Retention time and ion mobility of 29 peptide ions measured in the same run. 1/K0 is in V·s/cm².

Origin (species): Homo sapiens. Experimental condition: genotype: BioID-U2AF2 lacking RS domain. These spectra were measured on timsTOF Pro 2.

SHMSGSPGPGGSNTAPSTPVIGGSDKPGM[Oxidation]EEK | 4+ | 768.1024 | 41.2 min | 1.001
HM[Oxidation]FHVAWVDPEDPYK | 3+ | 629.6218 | 61.4 min | 0.894
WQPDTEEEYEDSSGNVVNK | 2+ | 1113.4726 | 55.4 min | 1.219
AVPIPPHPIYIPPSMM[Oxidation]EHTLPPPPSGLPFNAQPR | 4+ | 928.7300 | 86.4 min | 0.961
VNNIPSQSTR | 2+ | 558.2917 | 29.1 min | 0.893
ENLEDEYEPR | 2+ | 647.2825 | 46.0 min | 0.967
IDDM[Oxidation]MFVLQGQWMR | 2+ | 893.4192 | 88.0 min | 1.113
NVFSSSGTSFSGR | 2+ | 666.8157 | 50.5 min | 0.977
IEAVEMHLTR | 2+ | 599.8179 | 48.1 min | 0.965
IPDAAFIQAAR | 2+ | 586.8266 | 61.6 min | 0.924
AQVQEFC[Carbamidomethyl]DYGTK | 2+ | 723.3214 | 45.8 min | 0.996
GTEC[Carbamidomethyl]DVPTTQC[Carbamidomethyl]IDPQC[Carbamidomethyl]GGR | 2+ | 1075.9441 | 50.8 min | 1.176
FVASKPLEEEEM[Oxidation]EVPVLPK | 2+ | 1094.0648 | 69.9 min | 1.300
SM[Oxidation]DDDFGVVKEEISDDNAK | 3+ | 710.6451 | 59.9 min | 0.918
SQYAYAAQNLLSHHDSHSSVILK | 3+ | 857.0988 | 59.2 min | 1.068
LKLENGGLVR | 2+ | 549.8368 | 43.5 min | 0.911
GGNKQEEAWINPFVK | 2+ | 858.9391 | 65.2 min | 1.099
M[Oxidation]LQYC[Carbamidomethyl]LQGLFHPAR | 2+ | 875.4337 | 72.7 min | 1.145
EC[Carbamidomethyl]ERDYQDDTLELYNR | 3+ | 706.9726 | 55.6 min | 0.926
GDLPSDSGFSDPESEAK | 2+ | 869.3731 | 55.2 min | 1.098
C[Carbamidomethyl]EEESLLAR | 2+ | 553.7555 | 43.6 min | 0.930
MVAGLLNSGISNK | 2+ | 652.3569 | 60.1 min | 0.985
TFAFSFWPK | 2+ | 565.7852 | 87.3 min | 0.897
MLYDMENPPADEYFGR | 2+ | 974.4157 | 77.2 min | 1.159
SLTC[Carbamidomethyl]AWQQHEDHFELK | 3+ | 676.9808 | 57.1 min | 0.942
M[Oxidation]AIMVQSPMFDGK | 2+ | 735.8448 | 66.4 min | 1.025
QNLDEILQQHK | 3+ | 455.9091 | 51.6 min | 0.782
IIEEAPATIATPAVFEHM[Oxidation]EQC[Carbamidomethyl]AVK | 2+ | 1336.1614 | 72.4 min | 1.386
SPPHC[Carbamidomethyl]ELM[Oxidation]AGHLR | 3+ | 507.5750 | 29.5 min | 0.827